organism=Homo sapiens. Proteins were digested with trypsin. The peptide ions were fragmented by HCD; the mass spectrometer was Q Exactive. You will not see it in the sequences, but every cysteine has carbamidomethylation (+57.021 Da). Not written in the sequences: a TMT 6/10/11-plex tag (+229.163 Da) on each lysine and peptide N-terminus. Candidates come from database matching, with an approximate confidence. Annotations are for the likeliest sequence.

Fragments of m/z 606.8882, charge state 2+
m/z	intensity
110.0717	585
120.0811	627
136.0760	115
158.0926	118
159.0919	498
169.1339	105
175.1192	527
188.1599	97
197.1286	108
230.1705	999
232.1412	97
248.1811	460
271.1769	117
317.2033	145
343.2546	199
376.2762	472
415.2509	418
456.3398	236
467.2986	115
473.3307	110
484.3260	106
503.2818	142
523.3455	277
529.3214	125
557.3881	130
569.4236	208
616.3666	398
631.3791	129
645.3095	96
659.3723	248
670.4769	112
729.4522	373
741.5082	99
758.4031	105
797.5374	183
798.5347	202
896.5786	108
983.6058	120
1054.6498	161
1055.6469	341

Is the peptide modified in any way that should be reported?
No, none.

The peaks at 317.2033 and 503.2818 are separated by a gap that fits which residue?
Here the gap is 186.0785, a match for tryptophan (W) with its residue mass of 186.0793.

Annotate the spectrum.
158.0926  y1-NH3
159.0919  immonium W
175.1192  y1
230.1705  cleaved tag
271.1769  y2-NH3
317.2033  b1
467.2986  y4-NH3
484.3260  y4
503.2818  b2
616.3666  b3
729.4522  b4
896.5786  y7

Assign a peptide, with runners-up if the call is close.
SWLLPVIR (prob. 0.99)

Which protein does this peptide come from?
RRP12-like protein (RRP12, Q5JTH9), residues 567 to 574.